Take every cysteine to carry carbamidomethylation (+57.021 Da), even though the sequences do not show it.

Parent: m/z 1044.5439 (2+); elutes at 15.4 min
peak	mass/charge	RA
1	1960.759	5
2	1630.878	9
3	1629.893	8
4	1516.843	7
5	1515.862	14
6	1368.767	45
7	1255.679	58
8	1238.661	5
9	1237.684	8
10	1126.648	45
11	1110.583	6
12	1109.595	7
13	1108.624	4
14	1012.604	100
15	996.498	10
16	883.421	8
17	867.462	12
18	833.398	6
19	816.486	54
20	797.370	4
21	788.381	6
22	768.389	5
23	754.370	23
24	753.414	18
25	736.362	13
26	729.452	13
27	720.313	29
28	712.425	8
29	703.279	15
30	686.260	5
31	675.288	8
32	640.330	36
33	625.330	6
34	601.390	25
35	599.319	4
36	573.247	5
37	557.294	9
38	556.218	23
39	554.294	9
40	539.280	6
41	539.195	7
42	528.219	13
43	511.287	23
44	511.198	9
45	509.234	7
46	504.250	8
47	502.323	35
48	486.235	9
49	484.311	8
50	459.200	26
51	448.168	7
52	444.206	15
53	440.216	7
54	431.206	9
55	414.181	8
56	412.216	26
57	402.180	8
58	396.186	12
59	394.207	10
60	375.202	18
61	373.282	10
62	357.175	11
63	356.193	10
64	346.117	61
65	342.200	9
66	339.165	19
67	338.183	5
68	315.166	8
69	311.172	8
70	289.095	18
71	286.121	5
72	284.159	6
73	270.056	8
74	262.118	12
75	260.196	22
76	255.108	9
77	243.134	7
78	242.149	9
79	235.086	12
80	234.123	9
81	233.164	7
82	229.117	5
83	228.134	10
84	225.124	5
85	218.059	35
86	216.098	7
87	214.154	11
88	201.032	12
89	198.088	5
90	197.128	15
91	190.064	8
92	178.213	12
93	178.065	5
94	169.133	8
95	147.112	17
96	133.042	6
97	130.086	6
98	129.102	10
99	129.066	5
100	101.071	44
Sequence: GCQLNFIENPVSQVEILK
Certainty: 0.99
Monoisotopic mass: 2087.0721 Da; Precursor error: +0.5 ppm; Explained intensity: 76%; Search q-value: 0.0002; Neutral mass: 2087.073 Da; Order not fixed by the main ion series: G1-C2, P10-V11
Ions assigned: Imm-Q (101.07) | y1-H2O (129.10) | y1-NH3 (130.09) | Imm-C(cam) (133.04) | y1 (147.11) | int. PV-CO (169.13) | a2 (190.06) | int. PV (197.13) | int. SQ-H2O (198.09) | int. QL-CO (214.15) | int. SQ (216.10) | b2 (218.06) | int. IE-H2O (225.12) | int. LN (228.13) | int. VE (229.12) | int. NF-CO (234.12) | int. QL (242.15) | int. IE (243.13) | y2 (260.20) | int. NF (262.12) | int. PVS (284.16) | int. CQ (289.10) | int. NPV (311.17) | int. VSQ (315.17) | int. IEN-H2O (339.17) | int. VEI (342.20) | b3 (346.12) | int. QLN (356.19) | int. IEN (357.18) | y3 (373.28) | int. LNF (375.20) | int. CQL (402.18) | int. PVSQ (412.22) | a4 (431.21) | int. ENPV (440.22) | int. SQVE (444.21) | b4 (459.20) | y4-H2O (484.31) | y4 (502.32) | int. PVSQV (511.29) | b5-NH3 (556.22) | b5 (573.25) | y5 (601.39) | int. PVSQVE (640.33) | b6-NH3 (703.28) | y6-NH3 (712.43) | b6 (720.31) | y6 (729.45) | y7 (816.49) | b7 (833.40) | y9 (1012.60) | y10-H2O (1108.62) | y10 (1126.65) | y11-H2O (1237.68) | y11-NH3 (1238.66) | y11 (1255.68) | y12 (1368.77) | y13 (1515.86) | y14 (1629.89)

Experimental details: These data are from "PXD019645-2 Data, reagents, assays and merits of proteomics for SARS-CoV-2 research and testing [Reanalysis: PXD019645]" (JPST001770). Protease for the digest: trypsin. Data were collected on Orbitrap Fusion Lumos.